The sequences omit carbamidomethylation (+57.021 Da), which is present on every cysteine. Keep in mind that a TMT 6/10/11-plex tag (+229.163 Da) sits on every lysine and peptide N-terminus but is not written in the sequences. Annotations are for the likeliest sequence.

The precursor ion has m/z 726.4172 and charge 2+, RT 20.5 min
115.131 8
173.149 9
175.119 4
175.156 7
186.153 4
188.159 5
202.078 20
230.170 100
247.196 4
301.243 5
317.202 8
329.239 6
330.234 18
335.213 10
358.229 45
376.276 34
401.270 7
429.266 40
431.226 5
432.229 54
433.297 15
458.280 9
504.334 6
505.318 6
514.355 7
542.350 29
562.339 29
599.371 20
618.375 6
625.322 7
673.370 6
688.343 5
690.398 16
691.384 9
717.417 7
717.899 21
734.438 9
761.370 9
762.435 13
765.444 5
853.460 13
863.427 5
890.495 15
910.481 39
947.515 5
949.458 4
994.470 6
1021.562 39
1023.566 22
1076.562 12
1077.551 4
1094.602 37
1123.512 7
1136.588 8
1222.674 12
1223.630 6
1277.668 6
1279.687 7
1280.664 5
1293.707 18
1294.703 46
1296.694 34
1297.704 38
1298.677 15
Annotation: y1 +K (376.276), y2 +E (505.318), y3 +G (562.339), y4 +Q (690.398), y5 +Y (853.460), y6 +G (910.481), y7 +L (1023.566), y8 +A (1094.602), b1 +Q (358.229), b2 +A (429.266), b3 +L (542.350), b4 +G (599.371), b5 +Y (762.435), b6 +Q (890.495), b7 +G (947.515), b8 +E (1076.562), y4-NH3 (673.370), a1 (330.234), a2 (401.270), a3 (514.355), a5 (734.438), p-H2O^2 (717.417), p-NH3^2 (717.899), cleaved tag (230.170)
Likeliest peptide: QALGYQGEK
Estimated confidence: 0.99
PTMs: only the fixed ones | Theoretical neutral mass: 1450.8186 Da | Mass error: +0.9 ppm | Explained intensity: 54% | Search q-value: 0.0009 | Protein: Branched-chain-amino-acid aminotransferase (EU348_21215, A0A411DT64) | Location: 303-311 | Neutral mass: 1450.820 Da

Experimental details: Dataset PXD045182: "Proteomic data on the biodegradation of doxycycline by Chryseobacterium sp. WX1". The specimen is from Chryseobacterium sp. P567. Protease for the digest: trypsin. Instrument used: Orbitrap Exploris 480. Fragmentation used: HCD.